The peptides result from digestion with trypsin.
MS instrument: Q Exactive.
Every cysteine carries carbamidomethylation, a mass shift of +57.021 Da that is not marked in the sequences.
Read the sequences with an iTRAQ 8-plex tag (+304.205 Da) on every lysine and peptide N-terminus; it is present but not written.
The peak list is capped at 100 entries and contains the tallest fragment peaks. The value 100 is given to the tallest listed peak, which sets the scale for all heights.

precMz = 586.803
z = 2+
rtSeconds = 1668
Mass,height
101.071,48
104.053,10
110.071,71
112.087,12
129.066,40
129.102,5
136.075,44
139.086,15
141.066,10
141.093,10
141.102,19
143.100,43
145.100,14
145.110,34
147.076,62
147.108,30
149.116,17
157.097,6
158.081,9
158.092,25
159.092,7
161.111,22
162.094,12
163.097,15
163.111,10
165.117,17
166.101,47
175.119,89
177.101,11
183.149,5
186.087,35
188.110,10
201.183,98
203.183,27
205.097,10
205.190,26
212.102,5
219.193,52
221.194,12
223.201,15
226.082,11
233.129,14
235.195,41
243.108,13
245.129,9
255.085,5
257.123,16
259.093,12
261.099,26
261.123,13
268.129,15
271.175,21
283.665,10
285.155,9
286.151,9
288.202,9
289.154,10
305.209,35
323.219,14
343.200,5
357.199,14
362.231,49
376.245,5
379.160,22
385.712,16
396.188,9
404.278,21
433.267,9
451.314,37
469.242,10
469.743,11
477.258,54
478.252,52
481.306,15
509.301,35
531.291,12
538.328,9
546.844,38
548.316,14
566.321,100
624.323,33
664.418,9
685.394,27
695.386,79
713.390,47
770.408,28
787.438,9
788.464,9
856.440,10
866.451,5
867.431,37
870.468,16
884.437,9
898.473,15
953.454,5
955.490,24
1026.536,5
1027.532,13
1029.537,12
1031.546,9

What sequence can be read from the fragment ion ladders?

Neutral precursor mass: 1171.591 Da, from m/z 586.803 at charge 2+.

b ladder from the N-terminus, baseline proton = 1.007:
b1 362.231: +361.224 = G with the terminal +304.21
b2 509.301: +147.070 = F
b3 566.321: +57.020 = G
b4 713.390: +147.069 = F
b5 770.408: +57.018 = G
b6 898.473: +128.065 = Q
b7 955.490: +57.017 = G
b8 1026.536: +71.046 = A
Remaining mass between the last b ion and MH+ - H2O: 128.05 = possibly Q, or A + G (order not shown)

Result: GFGFGQGA<gap 128.05>, incomplete where a mass is shown.

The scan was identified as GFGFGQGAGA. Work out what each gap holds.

GA weighs 128.059, for the gap of 128.05.
Its calculated mass is 1171.593 Da, and the precursor gives 1171.591.

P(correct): 99%
Annotation: 566.321: b3, 695.386: b4-H2O, 147.076: y2, 362.231: b1, 101.071: Imm-Q, 713.390: b4, 129.066: y2-H2O, 509.301: b2, 186.087: int(GAG), 770.408: b5, 685.394: a4, 955.490: b7, 257.123: y4-H2O, 870.468: a6, 898.473: b6, 481.306: a2, 548.316: b3-H2O, 243.108: int(GQG), 538.328: a3, 1026.536: b8